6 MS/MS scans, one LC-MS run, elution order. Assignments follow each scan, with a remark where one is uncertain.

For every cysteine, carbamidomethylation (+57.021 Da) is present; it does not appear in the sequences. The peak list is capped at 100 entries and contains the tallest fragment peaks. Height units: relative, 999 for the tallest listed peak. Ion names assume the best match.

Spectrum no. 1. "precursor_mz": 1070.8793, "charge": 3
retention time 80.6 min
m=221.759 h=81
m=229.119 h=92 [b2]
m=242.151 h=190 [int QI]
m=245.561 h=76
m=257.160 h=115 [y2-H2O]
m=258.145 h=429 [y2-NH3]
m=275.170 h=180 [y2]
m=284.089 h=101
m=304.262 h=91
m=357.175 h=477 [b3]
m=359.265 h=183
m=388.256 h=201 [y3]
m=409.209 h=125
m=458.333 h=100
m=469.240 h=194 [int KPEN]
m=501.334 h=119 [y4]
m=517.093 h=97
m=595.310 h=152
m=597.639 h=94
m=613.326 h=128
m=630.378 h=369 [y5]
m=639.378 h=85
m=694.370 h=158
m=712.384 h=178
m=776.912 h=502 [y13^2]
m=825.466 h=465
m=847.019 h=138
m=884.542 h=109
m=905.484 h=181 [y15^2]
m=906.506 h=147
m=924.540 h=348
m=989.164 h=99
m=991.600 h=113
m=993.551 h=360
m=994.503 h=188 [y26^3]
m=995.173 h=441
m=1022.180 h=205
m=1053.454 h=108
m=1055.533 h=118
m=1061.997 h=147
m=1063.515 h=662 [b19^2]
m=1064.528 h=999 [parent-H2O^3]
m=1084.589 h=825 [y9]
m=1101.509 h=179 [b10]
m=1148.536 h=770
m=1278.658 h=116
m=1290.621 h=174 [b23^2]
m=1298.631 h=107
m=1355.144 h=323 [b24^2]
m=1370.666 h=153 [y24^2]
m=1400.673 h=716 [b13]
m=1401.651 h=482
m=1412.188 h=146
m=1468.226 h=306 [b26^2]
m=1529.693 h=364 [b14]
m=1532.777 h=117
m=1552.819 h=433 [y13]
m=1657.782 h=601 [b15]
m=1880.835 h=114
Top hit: LDQISESGRDLADEKPENKPEIDELLQK selected as M+1 - strong
Formula: C136H225N37O52
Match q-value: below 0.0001
Measured neutral mass: 3209.616 Da (M+1 peak)

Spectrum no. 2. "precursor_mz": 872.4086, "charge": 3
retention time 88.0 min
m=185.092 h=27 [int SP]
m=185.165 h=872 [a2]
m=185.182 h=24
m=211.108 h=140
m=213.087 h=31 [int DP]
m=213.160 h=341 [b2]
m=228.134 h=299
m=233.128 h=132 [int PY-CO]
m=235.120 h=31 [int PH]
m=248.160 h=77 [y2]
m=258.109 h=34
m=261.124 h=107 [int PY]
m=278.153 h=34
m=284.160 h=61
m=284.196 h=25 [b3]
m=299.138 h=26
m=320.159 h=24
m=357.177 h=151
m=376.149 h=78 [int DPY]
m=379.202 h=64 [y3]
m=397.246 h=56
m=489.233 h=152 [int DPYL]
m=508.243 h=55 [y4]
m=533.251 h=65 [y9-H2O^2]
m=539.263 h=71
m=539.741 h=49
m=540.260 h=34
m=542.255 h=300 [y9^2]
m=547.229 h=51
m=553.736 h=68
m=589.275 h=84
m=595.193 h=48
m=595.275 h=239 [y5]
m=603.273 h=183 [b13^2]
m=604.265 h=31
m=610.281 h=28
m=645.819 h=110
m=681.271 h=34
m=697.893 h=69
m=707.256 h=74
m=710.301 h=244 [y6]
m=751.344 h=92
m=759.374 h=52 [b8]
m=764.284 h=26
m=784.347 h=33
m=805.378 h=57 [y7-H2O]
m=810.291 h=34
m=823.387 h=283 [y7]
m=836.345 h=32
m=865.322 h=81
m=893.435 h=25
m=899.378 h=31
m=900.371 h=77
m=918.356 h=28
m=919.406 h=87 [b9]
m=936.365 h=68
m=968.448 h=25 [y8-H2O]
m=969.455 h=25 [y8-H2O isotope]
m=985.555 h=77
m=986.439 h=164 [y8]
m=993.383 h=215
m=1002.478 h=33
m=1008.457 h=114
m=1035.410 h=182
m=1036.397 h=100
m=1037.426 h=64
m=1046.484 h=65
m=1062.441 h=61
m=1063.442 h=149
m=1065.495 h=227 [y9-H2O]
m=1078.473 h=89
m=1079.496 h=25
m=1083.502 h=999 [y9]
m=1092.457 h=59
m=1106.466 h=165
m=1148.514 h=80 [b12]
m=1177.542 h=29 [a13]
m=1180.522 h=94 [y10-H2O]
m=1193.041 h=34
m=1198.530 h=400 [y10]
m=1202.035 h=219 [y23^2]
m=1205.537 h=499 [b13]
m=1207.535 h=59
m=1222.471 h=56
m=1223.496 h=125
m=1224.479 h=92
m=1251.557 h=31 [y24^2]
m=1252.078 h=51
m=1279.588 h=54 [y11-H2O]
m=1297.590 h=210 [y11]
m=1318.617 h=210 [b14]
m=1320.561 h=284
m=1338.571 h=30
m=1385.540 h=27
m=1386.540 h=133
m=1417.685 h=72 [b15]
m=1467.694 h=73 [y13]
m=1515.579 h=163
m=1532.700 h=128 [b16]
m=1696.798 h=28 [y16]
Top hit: LVAD[Dehydrated]GSPHCGTAGIVDPYLDSEMTK - weak / LVADGS[Dehydrated]PHCGTAGIVDPYLDSEMTK - very weak
The peaks do not settle the modification site.
Measured neutral mass: 2614.204 Da

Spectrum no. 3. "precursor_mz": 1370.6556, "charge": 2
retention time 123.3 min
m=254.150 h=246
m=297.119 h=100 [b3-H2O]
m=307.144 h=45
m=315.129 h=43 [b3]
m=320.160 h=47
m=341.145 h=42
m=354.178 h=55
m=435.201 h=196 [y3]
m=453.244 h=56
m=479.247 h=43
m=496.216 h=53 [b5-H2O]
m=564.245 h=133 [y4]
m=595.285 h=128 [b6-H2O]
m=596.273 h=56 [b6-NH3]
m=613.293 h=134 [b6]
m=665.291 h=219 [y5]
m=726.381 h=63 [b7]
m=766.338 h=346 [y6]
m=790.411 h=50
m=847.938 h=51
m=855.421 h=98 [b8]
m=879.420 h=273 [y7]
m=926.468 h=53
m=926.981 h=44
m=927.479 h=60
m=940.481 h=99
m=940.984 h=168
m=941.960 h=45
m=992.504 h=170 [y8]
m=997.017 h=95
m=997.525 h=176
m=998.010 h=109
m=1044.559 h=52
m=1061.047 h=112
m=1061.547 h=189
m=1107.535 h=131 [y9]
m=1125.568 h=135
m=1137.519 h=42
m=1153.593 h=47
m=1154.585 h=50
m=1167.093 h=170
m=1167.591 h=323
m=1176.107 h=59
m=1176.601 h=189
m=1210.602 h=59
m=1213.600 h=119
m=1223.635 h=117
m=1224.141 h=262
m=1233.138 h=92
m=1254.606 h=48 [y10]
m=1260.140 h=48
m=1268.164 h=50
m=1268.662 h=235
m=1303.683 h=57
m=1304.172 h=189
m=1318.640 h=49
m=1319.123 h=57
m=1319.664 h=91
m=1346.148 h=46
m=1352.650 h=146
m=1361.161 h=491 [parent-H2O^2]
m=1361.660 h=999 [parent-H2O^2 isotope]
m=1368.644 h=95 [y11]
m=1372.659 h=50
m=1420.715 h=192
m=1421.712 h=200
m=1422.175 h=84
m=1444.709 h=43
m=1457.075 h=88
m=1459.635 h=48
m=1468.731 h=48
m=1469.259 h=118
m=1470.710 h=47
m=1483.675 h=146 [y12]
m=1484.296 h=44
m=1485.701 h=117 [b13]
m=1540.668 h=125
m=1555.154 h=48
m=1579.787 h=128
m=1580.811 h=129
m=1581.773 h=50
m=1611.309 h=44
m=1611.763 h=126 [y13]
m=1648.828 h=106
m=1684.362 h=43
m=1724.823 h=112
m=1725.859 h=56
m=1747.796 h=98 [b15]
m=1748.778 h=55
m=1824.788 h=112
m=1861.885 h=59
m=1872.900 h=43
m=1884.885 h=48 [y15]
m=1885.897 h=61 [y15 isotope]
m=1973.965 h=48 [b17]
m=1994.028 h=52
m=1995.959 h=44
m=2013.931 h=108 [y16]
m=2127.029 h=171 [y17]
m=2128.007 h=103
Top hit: EGQAQVLECLKDNFDILTTECQK selected as M+1 - very strong
Formula: C115H187N31O42S2
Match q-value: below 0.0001
Measured neutral mass: 2739.297 Da (M+1 peak)

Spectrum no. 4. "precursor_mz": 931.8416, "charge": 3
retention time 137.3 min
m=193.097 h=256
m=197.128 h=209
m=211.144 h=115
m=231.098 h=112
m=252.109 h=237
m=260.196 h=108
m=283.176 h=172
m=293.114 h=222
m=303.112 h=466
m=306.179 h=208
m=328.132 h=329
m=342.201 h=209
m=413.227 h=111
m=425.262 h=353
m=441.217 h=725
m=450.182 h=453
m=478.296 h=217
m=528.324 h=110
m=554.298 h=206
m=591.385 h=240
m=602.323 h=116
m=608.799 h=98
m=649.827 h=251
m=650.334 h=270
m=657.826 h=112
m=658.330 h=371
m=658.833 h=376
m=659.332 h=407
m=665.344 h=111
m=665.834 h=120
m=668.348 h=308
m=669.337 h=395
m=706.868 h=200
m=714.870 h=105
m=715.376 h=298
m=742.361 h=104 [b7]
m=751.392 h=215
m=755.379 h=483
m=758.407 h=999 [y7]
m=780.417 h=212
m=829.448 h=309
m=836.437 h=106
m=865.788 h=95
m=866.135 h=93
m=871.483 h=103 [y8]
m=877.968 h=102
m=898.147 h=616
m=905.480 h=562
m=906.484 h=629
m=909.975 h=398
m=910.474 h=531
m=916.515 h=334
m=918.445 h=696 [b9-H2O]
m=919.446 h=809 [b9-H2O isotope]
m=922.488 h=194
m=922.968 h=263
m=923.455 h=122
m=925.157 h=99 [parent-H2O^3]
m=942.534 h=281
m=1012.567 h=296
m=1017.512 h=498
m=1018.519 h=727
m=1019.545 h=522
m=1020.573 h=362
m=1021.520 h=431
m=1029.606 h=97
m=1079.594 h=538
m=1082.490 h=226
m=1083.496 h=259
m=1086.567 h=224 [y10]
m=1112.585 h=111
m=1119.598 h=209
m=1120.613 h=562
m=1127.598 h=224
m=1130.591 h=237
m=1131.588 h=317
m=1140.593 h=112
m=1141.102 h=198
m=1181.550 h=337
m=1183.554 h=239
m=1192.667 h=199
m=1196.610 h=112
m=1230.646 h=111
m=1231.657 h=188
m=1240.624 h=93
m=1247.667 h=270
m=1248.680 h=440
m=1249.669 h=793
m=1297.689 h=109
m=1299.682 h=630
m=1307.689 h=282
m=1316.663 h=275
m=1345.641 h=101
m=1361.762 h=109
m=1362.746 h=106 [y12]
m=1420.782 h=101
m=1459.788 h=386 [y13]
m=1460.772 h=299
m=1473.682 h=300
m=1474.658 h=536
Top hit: LAEVEEAPPLAVLPIYSQLPSDLQAK selected as M+2 - weak
Measured neutral mass: 2792.503 Da (M+2 peak)

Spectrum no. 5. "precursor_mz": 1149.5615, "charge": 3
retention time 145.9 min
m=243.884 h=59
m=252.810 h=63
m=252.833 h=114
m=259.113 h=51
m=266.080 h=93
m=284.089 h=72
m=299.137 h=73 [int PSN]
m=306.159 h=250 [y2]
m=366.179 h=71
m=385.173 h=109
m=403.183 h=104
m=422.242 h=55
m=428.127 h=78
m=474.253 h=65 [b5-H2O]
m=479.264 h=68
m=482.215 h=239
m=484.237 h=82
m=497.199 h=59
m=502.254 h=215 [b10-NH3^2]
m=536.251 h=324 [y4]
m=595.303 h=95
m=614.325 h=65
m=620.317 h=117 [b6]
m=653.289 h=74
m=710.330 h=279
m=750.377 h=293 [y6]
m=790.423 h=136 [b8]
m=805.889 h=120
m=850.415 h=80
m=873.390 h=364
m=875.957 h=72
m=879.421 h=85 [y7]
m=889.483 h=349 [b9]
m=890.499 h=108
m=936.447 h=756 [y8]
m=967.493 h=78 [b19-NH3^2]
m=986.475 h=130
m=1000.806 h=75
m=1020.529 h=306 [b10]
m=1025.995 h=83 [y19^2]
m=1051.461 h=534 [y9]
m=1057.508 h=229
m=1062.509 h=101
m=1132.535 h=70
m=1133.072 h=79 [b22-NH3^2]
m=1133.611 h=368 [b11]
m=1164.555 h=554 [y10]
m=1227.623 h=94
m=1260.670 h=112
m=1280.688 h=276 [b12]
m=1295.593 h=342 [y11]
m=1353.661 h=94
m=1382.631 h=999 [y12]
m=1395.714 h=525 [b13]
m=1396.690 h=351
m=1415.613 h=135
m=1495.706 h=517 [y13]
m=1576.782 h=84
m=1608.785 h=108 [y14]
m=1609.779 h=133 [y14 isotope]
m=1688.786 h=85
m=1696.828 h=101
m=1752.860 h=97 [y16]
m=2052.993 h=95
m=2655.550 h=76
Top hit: GLPSHQAVVMLFDPSNGSLISMLDGETITEMR selected as M+1 - moderate / GLPSHQAVVMLFDPSN[Deamidated]GSLISMLDGETITEMR - very weak
The extra dalton could be deamidation or an isotope peak.
Measured neutral mass: 3445.663 Da (M+1 peak)

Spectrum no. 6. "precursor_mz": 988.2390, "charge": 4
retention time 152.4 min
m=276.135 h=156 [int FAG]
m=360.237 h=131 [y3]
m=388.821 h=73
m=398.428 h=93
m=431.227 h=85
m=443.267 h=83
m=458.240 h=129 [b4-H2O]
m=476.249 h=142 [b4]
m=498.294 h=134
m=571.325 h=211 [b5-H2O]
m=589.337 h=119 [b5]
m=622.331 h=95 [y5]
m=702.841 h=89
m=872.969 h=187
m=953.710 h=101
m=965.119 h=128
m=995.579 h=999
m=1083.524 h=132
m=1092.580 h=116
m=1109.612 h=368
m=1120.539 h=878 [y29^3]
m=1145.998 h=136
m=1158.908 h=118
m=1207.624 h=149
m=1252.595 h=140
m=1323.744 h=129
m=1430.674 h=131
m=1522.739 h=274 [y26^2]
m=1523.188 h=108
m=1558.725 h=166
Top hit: VFQTLPFAGQNLELVAMLMDKTEDDELNYFDKGR selected as M+2 - very weak / VFQTLPFAGQNLELVAMLMDKTEDDELN[Deamidated]YFDKGR selected as M+1 - very weak / VFQTLPFAGQN[Deamidated]LELVAMLMDKTEDDELNYFDKGR selected as M+1 - very weak
The extra dalton could be deamidation or an isotope peak.
Measured neutral mass: 3948.927 Da (M+2 peak)

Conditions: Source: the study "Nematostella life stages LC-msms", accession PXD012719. In terms of species, the sample is from Nematostella vectensis. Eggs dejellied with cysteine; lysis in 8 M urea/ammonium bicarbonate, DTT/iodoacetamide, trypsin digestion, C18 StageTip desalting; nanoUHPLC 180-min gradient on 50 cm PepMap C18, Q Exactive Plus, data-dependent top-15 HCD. Enzyme: trypsin. Tandem mass spectra were obtained by HCD.